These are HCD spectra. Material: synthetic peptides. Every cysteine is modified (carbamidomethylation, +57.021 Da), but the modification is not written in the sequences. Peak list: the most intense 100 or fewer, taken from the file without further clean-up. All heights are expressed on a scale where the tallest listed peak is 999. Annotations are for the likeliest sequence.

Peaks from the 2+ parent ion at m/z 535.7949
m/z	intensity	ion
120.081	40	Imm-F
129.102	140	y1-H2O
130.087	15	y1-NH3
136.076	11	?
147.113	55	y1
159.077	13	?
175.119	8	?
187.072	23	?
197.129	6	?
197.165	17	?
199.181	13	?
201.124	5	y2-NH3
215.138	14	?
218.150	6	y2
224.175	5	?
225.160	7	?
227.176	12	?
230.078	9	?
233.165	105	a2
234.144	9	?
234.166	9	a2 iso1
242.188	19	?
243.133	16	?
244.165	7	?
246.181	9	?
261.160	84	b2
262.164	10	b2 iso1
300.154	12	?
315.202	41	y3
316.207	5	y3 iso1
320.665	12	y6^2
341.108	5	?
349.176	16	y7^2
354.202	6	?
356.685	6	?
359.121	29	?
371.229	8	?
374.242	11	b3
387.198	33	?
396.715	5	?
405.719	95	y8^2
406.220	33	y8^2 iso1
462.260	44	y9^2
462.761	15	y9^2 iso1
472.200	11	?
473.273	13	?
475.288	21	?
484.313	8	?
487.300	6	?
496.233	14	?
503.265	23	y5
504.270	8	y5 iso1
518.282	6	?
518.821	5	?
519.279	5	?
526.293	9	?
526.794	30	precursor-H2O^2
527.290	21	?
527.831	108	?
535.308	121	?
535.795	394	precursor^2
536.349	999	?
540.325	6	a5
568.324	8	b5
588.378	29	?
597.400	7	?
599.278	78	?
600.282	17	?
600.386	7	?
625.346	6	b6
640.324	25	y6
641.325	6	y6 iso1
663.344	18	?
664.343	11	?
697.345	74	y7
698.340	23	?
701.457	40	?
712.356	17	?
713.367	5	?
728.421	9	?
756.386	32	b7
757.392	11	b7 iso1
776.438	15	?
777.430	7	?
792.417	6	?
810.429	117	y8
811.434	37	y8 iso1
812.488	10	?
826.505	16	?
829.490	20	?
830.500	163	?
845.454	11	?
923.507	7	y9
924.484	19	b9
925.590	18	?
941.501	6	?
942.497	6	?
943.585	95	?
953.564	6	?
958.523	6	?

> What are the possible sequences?
FLLGHGMPAK (almost certain, 99%)

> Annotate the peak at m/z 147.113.
m/z 147.113: y1, the last residue (K), charge 1+.